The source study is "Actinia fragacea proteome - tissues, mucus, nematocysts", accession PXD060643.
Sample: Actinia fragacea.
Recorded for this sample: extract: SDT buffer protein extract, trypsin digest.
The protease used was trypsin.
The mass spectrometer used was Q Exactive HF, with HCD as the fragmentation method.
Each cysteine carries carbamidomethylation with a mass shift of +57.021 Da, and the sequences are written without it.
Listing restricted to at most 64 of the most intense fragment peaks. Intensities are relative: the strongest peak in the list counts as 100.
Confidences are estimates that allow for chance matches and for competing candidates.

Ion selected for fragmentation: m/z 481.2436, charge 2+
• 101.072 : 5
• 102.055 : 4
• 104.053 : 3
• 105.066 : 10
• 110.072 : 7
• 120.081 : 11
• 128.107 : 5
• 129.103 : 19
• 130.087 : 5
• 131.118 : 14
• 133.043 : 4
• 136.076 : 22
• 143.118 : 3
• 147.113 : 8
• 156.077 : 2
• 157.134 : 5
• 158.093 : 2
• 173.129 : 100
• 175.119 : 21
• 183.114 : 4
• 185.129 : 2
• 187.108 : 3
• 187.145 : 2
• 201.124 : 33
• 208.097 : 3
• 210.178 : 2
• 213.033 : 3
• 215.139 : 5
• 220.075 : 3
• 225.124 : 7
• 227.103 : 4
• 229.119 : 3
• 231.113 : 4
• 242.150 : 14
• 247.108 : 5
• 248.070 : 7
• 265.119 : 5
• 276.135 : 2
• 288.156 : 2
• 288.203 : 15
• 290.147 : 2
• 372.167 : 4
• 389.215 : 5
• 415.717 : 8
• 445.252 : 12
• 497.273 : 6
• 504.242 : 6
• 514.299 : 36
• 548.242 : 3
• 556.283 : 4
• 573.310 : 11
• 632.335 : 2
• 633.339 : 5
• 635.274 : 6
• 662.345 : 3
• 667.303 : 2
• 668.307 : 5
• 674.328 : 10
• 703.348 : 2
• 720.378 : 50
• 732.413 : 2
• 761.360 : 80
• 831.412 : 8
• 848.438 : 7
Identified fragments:
175.119: y1 +R
288.203: y2 +I
514.299: y4 +PE
674.328: y5 +C
761.360: y6 +S
201.124: b2 +SI
288.156: b3 +S
158.093: y1-NH3
497.273: y4-NH3
183.114: b2-H2O
173.129: a2
220.075: internal SC-CO
227.103: internal PE
248.070: internal SC
102.055: immonium E
133.043: immonium C(cam)
Peptide call: SISCPEIR
Probability: 95%
Theoretical neutral mass: 960.4699 Da
Precursor error: +2.9 ppm
Intensity explained: 50%
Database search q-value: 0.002
Order not shown by the fragments: S1-I2, P5-E6